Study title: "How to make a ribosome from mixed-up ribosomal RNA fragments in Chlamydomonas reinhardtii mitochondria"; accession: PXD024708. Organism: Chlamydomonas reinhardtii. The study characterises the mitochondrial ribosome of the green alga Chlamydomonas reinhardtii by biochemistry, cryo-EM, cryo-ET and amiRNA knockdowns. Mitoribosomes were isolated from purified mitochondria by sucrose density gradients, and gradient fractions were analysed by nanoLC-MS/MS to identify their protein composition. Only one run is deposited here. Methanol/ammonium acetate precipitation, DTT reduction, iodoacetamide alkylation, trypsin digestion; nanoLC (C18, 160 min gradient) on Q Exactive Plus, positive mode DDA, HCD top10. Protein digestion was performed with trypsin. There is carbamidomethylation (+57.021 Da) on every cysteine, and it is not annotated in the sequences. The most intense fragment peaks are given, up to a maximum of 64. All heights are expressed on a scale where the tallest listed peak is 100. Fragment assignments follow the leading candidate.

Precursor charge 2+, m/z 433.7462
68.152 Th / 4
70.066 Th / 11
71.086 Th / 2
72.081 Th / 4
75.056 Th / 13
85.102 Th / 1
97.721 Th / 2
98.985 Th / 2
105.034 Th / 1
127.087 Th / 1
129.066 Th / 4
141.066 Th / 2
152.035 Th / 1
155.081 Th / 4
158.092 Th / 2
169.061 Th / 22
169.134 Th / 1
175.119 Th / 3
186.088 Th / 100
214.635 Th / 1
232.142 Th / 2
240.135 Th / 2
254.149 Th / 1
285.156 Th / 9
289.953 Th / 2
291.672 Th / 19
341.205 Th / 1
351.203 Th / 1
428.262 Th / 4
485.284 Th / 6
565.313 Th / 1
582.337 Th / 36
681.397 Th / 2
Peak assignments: y1 +R (175.119), y2 +G (232.142), y4 +PV (428.262), y4++ (214.635), y5 +G (485.284), y6 +P (582.337), y6++ (291.672), y7++ +V (341.205), b2 +GQ (186.088), b3 +V (285.156), y6-NH3 (565.313), b2-NH3 (169.061), a2 (158.092), PG-CO internal (127.087), PG internal (155.081), VPG internal (254.149), VPGP internal (351.203), Imm-P (70.066), Imm-V (72.081)
Peptide call: GQVPGPVGR
Certainty: 99%
Precursor error: +1.0 ppm
Matched intensity: 85%
Cleavages seen: 6 of 8
Protein's organism: Chlamydomonas reinhardtii
Order not fixed by the main ion series: G1-Q2, P6-V7